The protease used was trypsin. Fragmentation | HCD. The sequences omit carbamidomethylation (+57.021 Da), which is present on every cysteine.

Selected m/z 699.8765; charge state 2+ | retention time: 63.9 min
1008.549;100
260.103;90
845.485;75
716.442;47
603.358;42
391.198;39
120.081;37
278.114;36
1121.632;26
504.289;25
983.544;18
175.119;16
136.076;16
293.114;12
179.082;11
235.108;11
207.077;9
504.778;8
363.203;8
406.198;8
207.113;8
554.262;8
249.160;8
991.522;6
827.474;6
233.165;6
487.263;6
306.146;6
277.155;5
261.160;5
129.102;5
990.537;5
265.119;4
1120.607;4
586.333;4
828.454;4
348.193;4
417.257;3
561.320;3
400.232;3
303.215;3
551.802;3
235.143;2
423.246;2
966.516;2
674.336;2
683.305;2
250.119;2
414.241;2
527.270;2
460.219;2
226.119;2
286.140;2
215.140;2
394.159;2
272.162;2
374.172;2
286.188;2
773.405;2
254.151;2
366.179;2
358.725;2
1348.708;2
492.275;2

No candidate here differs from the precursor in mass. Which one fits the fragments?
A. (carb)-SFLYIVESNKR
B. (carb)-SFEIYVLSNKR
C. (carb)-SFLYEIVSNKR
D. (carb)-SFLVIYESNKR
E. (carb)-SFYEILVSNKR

Answer: C

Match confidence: 99%
Matched peaks:
120.081	immonium F
136.076	immonium Y
175.119	y1
233.165	internal FL-28
249.160	internal LY-28
250.119	a2
260.103	b2-18
261.160	internal FL
265.119	internal YE-28
277.155	internal LY
278.114	b2
286.188	y2-17
293.114	internal YE
303.215	y2
358.725	y6^2+
363.203	a3
391.198	b3
400.232	y3-17
406.198	internal LYE
414.241	y7-18^2+
417.257	y3
423.246	y7^2+
487.263	y4-17
504.289	y4
504.778	y8^2+
554.262	b4
561.320	y9^2+
586.333	y5-17
603.358	y5
683.305	b5
716.442	y6
827.474	y7-18
828.454	y7-17
845.485	y7
990.537	y8-18
991.522	y8-17
1008.549	y8
1121.632	y9